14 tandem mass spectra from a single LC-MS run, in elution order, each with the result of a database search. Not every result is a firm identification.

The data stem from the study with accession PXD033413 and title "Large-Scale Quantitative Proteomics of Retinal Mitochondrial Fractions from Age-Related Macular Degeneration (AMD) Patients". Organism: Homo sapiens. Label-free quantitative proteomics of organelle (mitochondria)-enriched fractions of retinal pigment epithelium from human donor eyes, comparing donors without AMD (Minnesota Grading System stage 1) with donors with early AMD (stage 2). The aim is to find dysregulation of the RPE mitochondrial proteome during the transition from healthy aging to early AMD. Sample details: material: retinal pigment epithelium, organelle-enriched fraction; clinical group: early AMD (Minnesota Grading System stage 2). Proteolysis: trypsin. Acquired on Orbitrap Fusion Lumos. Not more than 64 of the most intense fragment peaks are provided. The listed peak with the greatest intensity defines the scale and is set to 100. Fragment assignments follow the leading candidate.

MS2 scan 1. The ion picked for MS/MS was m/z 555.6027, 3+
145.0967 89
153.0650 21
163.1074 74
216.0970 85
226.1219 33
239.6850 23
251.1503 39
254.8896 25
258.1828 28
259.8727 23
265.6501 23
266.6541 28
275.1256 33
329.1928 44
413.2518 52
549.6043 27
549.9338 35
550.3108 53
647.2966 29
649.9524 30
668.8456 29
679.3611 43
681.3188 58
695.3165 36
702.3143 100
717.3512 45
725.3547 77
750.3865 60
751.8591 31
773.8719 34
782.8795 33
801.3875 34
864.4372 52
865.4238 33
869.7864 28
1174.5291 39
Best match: no confident match
Neutral mass: 1663.786 Da

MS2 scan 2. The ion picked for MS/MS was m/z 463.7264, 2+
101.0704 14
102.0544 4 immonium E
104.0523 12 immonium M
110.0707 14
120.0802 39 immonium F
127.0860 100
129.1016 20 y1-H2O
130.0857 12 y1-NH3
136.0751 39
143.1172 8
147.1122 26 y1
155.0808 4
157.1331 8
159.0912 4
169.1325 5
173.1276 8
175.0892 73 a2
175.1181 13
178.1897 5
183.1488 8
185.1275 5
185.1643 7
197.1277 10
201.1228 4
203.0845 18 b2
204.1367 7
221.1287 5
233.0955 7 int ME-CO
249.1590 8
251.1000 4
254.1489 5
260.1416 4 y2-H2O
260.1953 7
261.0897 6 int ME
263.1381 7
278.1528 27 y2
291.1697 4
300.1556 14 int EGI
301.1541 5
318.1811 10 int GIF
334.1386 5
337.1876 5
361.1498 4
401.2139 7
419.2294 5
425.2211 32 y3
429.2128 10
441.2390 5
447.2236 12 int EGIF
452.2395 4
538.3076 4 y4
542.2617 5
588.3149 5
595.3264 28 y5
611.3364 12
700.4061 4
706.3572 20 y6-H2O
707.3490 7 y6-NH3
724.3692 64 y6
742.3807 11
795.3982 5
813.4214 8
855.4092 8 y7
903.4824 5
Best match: AMEGIFMK
Estimated confidence: near certain
Elemental formula: C41H67N9O11S2 | Calculated mass: 925.4401 Da | Neutral mass: 925.438 Da

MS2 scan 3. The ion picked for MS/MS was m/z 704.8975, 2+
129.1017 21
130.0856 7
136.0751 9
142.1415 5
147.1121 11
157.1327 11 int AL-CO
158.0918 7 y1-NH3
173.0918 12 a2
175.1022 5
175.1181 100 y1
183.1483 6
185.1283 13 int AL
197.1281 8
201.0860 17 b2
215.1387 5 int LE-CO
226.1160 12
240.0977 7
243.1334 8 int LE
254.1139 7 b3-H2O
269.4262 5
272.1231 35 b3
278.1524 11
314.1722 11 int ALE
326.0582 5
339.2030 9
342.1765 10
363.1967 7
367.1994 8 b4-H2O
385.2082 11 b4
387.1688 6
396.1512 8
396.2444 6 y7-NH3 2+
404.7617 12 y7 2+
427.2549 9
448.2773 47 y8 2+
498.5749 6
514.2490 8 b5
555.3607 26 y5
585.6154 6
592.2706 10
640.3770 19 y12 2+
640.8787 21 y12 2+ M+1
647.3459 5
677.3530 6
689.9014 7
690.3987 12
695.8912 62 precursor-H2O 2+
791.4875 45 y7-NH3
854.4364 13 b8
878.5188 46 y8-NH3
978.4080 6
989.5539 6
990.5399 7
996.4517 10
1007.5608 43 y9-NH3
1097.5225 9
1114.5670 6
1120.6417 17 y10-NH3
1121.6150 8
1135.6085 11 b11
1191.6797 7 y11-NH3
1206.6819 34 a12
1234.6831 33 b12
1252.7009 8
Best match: EAALESPRPALVR
Estimated confidence: near certain
Elemental formula: C61H105N19O19 | Calculated mass: 1407.7834 Da | Neutral mass: 1407.780 Da

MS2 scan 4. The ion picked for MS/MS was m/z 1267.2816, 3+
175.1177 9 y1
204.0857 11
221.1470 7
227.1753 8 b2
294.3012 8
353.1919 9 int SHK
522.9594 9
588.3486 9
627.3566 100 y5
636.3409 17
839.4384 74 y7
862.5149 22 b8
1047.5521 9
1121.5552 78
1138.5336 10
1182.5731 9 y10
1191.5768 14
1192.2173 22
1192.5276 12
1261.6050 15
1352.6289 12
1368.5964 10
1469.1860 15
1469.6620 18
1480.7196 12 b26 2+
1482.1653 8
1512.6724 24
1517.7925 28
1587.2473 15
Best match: ILPSVSHKPFESIDEGQVTHNWDEVDPDPNQLR with an M+1 precursor
Estimated confidence: toss-up
Neutral mass: 3798.823 Da (M+1 peak)

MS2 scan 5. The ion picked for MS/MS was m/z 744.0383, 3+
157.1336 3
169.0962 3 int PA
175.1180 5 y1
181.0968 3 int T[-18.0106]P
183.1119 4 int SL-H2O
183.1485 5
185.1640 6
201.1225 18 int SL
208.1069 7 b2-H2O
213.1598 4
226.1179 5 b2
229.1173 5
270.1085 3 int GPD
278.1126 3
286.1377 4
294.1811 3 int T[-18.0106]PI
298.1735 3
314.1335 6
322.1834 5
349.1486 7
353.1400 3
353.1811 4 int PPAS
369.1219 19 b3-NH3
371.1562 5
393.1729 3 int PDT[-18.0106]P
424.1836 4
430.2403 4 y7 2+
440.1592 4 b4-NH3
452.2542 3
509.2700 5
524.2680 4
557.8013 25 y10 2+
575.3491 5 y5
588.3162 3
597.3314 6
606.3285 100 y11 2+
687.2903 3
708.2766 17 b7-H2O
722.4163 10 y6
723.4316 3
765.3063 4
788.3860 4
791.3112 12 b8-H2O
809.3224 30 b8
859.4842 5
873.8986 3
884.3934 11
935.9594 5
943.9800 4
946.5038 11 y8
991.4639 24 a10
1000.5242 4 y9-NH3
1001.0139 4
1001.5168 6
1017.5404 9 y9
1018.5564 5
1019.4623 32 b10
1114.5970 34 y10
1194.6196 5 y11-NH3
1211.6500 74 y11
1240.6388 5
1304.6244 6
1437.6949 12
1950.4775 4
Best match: QPC[+57.0215]AGPDT[-18.0106]PIPPASHFSLSLR
Estimated confidence: toss-up
Other contenders: QPC[+57.0215]AGPD[-18.0106]TPIPPASHFSLSLR [toss-up]
Neutral mass: 2229.093 Da

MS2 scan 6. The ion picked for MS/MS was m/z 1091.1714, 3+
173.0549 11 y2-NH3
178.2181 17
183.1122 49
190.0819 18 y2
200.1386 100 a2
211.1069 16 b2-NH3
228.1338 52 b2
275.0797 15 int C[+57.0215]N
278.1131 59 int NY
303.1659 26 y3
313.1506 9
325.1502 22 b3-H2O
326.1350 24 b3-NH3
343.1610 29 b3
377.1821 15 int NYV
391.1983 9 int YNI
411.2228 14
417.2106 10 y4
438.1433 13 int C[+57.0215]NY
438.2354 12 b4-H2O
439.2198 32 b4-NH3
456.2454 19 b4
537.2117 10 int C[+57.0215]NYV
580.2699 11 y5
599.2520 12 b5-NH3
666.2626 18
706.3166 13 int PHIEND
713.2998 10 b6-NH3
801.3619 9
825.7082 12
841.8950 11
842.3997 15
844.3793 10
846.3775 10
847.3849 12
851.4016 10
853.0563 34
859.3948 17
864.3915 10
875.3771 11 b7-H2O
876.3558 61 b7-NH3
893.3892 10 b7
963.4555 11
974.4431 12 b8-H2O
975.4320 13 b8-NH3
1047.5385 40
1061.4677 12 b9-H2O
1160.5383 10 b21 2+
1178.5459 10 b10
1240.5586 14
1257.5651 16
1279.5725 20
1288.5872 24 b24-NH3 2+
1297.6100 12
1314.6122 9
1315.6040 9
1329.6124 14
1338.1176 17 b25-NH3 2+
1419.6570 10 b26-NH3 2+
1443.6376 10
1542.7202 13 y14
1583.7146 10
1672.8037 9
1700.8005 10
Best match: QVDLC[+57.0215]NYVSVNGATAHPHIENDGTVYNIGN
Estimated confidence: very likely
Elemental formula: C139H211N41O49S | Calculated mass: 3270.5000 Da | Neutral mass: 3270.492 Da

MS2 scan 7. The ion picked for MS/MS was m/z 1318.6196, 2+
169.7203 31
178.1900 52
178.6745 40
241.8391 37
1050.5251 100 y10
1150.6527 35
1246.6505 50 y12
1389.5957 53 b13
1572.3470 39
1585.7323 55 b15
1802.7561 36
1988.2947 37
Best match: TNVSYSAAHEDDVPVPGMAISFEAK with an M+1 precursor
Estimated confidence: toss-up
Neutral mass: 2635.225 Da (M+1 peak)

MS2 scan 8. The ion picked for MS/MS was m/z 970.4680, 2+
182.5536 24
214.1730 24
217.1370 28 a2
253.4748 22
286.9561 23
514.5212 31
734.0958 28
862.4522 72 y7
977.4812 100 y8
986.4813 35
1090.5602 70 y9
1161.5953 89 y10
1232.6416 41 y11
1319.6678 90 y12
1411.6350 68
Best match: LMNDFSAALN[+0.9840]NFQAVQR
Estimated confidence: very likely
Elemental formula: C84H130N24O27S | Calculated mass: 1938.9258 Da | Neutral mass: 1938.921 Da

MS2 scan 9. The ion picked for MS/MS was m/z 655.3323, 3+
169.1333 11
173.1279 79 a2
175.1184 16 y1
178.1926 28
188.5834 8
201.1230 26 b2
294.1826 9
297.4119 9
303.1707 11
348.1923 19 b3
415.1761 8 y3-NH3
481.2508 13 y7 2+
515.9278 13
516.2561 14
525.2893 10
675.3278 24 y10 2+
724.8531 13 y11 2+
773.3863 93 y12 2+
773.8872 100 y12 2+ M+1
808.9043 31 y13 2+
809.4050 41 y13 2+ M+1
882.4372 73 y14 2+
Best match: SLFAPVC[+57.0215]LDRPIYPC[+57.0215]R
Estimated confidence: very likely
Elemental formula: C88H138N24O23S2 | Calculated mass: 1962.9808 Da | Neutral mass: 1962.975 Da

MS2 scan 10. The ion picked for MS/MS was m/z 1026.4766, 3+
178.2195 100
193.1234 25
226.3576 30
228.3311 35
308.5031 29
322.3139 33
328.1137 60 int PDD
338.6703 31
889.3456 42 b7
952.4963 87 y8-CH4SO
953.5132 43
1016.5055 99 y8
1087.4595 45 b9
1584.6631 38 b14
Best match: C[+57.0215]VEHAYEPTPDDVAISYLPLAHM[+15.9949]FER with an M+1 precursor
Estimated confidence: toss-up
Neutral mass: 3076.408 Da (M+1 peak)

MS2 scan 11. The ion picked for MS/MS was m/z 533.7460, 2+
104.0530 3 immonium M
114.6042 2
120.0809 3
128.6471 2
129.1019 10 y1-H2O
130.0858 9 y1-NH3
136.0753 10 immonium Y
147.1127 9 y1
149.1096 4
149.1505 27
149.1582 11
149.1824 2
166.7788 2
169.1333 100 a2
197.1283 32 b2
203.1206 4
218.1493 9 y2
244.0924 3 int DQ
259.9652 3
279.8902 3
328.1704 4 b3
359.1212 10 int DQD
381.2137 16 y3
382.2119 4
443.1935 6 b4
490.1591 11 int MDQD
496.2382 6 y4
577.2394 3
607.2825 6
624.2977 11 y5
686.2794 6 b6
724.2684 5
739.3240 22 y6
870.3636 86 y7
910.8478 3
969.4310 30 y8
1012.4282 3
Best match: PVMDQDYAK
Estimated confidence: near certain
Elemental formula: C46H71N11O16S | Calculated mass: 1065.4801 Da | Neutral mass: 1065.477 Da

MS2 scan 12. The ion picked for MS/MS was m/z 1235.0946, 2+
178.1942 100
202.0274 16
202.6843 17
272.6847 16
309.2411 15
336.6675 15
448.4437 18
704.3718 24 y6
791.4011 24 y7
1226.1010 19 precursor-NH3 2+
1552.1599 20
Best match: DTGSGGSVTYFLQNLHSPFAVDR with an M+1 precursor
Estimated confidence: toss-up
Neutral mass: 2468.175 Da (M+1 peak)

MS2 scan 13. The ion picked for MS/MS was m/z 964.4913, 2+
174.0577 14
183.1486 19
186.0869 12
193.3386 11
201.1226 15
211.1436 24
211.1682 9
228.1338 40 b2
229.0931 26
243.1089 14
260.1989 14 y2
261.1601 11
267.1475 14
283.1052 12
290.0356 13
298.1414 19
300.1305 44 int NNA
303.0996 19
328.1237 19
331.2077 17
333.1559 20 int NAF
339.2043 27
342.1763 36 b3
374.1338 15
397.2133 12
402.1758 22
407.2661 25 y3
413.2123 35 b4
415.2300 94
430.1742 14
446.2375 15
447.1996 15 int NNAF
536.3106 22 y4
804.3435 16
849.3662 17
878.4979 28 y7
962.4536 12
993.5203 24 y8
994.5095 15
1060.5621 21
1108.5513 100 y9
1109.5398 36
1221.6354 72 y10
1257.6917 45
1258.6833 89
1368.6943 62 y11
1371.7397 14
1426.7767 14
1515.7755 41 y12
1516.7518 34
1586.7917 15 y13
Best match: INNAFFLN[+0.9840]DQTLEFLK
Estimated confidence: very likely
Elemental formula: C90H134N20O27 | Calculated mass: 1926.9727 Da | Neutral mass: 1926.968 Da

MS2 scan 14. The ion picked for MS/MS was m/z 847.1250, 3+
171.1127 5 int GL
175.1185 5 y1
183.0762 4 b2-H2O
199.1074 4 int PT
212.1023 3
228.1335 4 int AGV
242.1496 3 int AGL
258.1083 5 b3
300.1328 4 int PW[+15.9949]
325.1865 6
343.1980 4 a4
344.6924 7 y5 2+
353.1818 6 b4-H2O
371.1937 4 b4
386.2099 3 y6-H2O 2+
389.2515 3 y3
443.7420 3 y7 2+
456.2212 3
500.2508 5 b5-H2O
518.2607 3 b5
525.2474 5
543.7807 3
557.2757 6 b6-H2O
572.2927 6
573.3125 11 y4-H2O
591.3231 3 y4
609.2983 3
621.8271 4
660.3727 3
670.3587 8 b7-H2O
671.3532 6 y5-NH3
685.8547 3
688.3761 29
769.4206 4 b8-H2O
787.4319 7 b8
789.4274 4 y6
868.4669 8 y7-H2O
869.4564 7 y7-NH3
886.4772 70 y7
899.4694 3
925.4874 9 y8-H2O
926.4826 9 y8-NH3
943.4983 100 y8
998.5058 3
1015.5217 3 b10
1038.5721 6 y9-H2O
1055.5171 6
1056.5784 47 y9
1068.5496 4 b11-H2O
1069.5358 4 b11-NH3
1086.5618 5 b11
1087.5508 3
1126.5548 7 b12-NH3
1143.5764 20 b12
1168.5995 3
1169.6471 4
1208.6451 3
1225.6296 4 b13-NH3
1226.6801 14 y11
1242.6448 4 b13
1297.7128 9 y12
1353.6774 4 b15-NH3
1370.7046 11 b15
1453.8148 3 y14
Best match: EAGLFGLVNNAGVAGIIGPTPW[+15.9949]LTR
Estimated confidence: very likely
Elemental formula: C116H183N31O33 | Calculated mass: 2538.3595 Da | Neutral mass: 2538.353 Da